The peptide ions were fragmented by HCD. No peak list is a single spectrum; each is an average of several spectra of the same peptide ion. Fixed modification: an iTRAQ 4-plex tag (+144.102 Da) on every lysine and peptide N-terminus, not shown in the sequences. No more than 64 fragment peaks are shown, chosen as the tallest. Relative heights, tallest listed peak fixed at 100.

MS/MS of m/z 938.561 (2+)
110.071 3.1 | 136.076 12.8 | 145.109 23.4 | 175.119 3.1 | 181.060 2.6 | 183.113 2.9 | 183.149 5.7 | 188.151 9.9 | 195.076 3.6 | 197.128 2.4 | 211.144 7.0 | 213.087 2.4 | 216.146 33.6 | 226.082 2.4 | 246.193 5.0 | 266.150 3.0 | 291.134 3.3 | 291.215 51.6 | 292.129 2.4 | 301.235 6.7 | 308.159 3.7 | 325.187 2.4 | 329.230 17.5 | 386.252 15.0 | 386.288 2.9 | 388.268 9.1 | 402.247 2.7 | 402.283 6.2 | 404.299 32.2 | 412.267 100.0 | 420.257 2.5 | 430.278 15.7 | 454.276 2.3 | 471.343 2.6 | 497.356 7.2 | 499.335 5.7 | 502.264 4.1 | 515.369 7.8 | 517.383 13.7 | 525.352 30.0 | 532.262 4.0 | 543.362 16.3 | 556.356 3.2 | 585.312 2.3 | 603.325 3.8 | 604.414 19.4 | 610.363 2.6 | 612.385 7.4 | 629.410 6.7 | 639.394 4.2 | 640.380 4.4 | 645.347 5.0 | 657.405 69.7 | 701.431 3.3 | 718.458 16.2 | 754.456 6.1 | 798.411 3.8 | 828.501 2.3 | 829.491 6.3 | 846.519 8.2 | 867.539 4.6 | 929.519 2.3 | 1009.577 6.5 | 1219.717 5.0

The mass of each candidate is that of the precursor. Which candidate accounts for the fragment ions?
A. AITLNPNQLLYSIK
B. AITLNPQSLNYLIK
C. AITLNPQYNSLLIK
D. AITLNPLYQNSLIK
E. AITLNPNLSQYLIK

Option: D; peptide: AITLNPLYQNSLIK.

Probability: 99%
Fragment annotation: 291.215: y1 +K | 404.299: y2 +I | 517.383: y3 +L | 604.414: y4 +S | 718.458: y5 +N | 846.519: y6 +Q | 1009.577: y7 +Y | 1219.717: y9 +PL | 610.363: y9++ | 216.146: b1 +A | 329.230: b2 +I | 430.278: b3 +T | 543.362: b4 +L | 657.405: b5 +N | 754.456: b6 +P | 867.539: b7 +L | 386.288: y2-H2O | 701.431: y5-NH3 | 828.501: y6-H2O | 829.491: y6-NH3 | 412.267: b3-H2O | 525.352: b4-H2O | 639.394: b5-H2O | 640.380: b5-NH3 | 188.151: a1 | 301.235: a2 | 402.283: a3 | 515.369: a4 | 629.410: a5 | 183.149: internal-PL-CO | 211.144: internal-PL | 292.129: internal-YQ | 325.187: internal-LNP | 502.264: internal-PLYQ | 136.076: Imm-Y | 145.109: whole tag